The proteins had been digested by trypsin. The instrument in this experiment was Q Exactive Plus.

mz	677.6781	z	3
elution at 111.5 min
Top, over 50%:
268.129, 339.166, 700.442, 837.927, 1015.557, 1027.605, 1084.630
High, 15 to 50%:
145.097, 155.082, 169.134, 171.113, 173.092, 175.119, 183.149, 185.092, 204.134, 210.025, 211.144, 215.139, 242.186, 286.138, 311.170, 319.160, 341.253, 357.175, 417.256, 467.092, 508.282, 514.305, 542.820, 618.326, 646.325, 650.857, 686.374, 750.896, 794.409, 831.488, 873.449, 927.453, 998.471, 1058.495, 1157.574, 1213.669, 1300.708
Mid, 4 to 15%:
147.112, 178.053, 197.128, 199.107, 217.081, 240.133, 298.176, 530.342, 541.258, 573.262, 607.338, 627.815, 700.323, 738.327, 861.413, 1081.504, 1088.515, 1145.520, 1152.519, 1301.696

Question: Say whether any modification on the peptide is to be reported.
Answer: Yes, the peptide bears acetylation on the N-terminus.

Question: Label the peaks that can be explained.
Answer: 145.097 = internal-AT-28; 155.082 = internal-GP; 169.134 = internal-PV-28; 171.113 = internal-GL; 173.092 = internal-AT; 175.119 = y1; 185.092 = b2; 197.128 = internal-PV; 217.081 = internal-SE; 268.129 = b3-18; 286.138 = b3; 339.166 = b4-18; 357.175 = b4; 417.256 = y3; 514.305 = y9^2; 530.342 = y4; 542.820 = y10^2; 607.338 = y11^2; 650.857 = y12^2; 686.374 = y13^2; 700.442 = y6; 750.896 = y14^2; 794.409 = y15^2; 831.488 = y7; 837.927 = y16^2; 873.449 = y17^2; 1027.605 = y9; 1084.630 = y10; 1213.669 = y11; 1300.708 = y12

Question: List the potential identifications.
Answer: [Acetyl]-AATASSEASEGPVMGLINKR (prob. 99%)